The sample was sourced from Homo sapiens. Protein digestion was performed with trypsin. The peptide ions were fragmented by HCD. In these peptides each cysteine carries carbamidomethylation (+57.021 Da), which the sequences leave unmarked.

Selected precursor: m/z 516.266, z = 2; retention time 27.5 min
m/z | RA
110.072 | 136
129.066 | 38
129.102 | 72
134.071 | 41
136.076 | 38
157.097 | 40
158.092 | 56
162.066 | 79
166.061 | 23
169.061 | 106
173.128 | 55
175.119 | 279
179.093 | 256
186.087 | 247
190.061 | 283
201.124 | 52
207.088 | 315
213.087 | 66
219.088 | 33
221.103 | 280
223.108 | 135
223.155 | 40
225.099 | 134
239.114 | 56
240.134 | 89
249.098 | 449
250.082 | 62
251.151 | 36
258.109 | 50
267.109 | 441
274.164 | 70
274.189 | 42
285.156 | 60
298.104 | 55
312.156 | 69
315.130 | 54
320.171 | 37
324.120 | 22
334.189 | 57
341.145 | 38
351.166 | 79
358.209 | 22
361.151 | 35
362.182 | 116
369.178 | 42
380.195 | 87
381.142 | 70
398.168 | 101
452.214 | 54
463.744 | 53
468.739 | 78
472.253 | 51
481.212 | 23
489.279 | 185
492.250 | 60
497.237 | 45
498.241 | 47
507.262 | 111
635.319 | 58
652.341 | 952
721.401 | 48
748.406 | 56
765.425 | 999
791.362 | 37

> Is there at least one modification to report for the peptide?
Yes, the peptide has acetylation on the N-terminus.

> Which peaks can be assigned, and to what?
175.119 y1
274.189 y2
489.279 y4
652.341 y5
765.425 y6
267.109 b2
380.195 b3
158.092 y1-NH3
358.209 y3-NH3
472.253 y4-NH3
635.319 y5-NH3
748.406 y6-NH3
249.098 b2-H2O
362.182 b3-H2O
239.114 a2
507.262 precursor-H2O++
173.128 int. TV-CO
201.124 int. TV
223.155 int. HL-CO
251.151 int. HL
110.072 immonium H
136.076 immonium Y

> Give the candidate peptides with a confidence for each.
(+42.01)-SHLYNTVR
Conf.: 0.99
Not ruled out: none in contention

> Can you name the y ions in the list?
y1, y2, y4, y5 and y6.

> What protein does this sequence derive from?
Growth/differentiation factor 9 (GDF9, O60383), residues 108 to 115.

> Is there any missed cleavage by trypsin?
Count: 0.